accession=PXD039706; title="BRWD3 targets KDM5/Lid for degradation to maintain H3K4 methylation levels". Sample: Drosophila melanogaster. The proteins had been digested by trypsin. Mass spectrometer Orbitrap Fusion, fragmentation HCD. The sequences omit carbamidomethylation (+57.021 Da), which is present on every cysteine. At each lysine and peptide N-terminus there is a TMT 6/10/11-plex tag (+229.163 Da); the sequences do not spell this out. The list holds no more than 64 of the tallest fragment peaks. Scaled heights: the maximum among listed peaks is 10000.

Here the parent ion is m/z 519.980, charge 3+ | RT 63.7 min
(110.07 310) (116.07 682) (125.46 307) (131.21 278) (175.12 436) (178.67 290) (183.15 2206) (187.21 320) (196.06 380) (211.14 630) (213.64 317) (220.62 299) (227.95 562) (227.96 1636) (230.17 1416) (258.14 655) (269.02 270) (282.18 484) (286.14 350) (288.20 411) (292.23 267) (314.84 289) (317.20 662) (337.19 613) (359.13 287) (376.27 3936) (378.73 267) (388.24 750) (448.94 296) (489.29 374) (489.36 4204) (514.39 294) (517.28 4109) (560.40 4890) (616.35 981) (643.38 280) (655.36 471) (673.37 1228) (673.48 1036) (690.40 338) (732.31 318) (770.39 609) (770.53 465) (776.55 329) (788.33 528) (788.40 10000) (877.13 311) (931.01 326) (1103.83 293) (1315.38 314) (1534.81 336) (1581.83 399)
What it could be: {"SAEVGDPLALK": 0.99}
Formula: C64[13C]8H122N14[15N]2O21
Calculated monoisotopic mass: 1556.9180 Da
Bond coverage: 10 of 10
From protein: GH22837p (neo, Q9VAG2)
Observed mass: 1556.918 Da
Labelled peaks: 376.27 y1, 489.36 y2, 560.40 y3, 673.48 y4, 770.53 y5, 317.20 b1, 388.24 b2, 517.28 b3, 616.35 b4, 673.37 b5, 788.40 b6, 655.36 b5-H2O, 770.39 b6-H2O, 489.29 a3, 183.15 internal PL-CO, 211.14 internal PL, 282.18 internal PLA, 286.14 internal EVG, 230.17 whole tag